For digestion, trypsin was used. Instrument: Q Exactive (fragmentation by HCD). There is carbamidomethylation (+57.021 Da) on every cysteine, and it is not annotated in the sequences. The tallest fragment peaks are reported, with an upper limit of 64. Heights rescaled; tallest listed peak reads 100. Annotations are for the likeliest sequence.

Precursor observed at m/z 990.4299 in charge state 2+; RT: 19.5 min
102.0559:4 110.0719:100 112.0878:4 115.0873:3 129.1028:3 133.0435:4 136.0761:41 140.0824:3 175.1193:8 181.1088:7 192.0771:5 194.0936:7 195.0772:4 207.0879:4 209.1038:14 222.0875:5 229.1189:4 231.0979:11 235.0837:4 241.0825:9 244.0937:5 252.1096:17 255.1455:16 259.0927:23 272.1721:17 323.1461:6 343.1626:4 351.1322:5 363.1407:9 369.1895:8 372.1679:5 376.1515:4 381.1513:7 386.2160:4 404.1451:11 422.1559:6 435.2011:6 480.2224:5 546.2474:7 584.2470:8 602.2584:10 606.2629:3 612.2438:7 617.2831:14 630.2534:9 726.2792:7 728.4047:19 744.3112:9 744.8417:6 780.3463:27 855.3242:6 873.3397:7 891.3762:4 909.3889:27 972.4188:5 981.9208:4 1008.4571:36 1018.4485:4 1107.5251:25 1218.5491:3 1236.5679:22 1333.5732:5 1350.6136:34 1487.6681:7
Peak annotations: 102.0559 a1, 110.0719 immonium H, 112.0878 immonium R-17, 133.0435 immonium C(cam), 136.0761 immonium Y, 175.1193 y1, 181.1088 internal AH-28, 209.1038 internal AH, 229.1189 internal EV, 231.0979 a2, 241.0825 b2-18, 244.0937 internal NE, 252.1096 internal HN, 255.1455 y2-17, 259.0927 b2, 272.1721 y2, 323.1461 internal AHN, 343.1626 internal NEV, 363.1407 internal HNE-18, 369.1895 y3-17, 372.1679 internal YAH, 381.1513 internal HNE, 386.2160 y3, 404.1451 b3-18, 422.1559 b3, 480.2224 internal HNEV, 546.2474 y4, 602.2584 a5, 612.2438 b5-18, 617.2831 y5, 630.2534 b5, 726.2792 b6-18, 780.3463 y6, 855.3242 b7-18, 873.3397 b7, 891.3762 y7-18, 909.3889 y7, 981.9208 p-17^2, 1008.4571 y8, 1107.5251 y9, 1218.5491 y10-18, 1236.5679 y10, 1350.6136 y11, 1487.6681 y12
Putative peptide: EEYAHNEVVEYACNPR
Match confidence: confident, 99%
Runners-up: none found
Modified residues: only the fixed ones | Matched intensity: 84% | Cleavages seen: 14 of 15 | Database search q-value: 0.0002 | Observed mass: 1978.845 Da | Order not shown by the fragments: none